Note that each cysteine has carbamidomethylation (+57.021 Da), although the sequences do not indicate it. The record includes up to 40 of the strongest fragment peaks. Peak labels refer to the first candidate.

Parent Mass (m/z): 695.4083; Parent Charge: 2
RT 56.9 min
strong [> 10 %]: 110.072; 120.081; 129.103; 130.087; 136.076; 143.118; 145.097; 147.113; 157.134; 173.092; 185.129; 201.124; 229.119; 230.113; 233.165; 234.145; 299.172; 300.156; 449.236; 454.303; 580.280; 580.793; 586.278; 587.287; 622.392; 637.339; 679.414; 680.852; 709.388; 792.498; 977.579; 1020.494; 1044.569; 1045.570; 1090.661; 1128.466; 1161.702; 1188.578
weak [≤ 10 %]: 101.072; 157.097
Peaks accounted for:
m/z 147.113: y1 +K
m/z 454.303: y4 +PPL
m/z 622.392: y6 +PA
m/z 679.414: y7 +G
m/z 792.498: y8 +I
m/z 977.579: y10 +GQ
m/z 1090.661: y11 +L
m/z 1161.702: y12 +A
m/z 229.119: b2 +VE
m/z 300.156: b3 +A
m/z 129.103: y1-H2O
m/z 130.087: y1-NH3
m/z 201.124: a2
m/z 157.134: AL-CO internal
m/z 185.129: AL internal
m/z 299.172: LGQ internal
m/z 101.072: imm. Q
Matches:
* VEALGQIGPAPPLK (almost certain)
Elemental formula: C64H108N16O18
Calculated mass: 1388.8028 Da
Mass error: -0.5 ppm
Cleavages seen: 8 of 13
Source protein: Multifunctional protein CAD (CAD, P27708)
Position in protein: 1437-1450
Organism: Homo sapiens

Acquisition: Source organism: Homo sapiens. Fragmentation by HCD.